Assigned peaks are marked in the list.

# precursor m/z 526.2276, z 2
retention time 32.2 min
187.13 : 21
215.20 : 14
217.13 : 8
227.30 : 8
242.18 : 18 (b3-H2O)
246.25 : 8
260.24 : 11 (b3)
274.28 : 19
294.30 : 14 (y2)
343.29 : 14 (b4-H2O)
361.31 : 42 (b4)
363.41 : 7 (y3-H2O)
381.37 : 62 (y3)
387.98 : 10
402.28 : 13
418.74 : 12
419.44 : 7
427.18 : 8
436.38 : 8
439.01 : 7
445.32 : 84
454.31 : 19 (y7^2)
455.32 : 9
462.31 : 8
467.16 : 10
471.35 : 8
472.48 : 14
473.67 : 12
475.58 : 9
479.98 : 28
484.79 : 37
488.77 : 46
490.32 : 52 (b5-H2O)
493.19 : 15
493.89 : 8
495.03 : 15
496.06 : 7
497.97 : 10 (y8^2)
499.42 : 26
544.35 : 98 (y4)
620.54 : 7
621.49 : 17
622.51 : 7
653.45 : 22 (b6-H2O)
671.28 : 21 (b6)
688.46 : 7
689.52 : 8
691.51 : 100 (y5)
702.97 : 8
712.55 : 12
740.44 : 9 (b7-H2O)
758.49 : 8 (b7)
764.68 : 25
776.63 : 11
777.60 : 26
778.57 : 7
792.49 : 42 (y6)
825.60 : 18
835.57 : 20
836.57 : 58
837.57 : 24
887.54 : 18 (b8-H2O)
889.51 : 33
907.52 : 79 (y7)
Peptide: GSDTFYSFK
Reliability: very strong, 99%
Molecular formula: C49H66N10O16 | Theoretical neutral mass: 1050.4658 Da | Error: -23.9 ppm | Matched intensity: 46% | Backbone bonds with an ion: 7 of 8 | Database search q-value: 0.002 | Source protein: Kininogen-1 (KNG1, P01042) | Location: 67-75 | Measured neutral mass: 1050.441 Da | Specificity: one end was not made by the enzyme | Order not fixed by the main ion series: F8-K9

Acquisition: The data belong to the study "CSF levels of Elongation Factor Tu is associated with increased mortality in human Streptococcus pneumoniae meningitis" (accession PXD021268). Sample origin: Homo sapiens. The sample: material: cerebrospinal fluid; clinical group: pneumococcal meningitis; time: hospital admission, before antibiotics. Enzyme: trypsin. Data were collected with CID fragmentation on LTQ Orbitrap. Expect fragment mass errors of up to 0.5 m/z.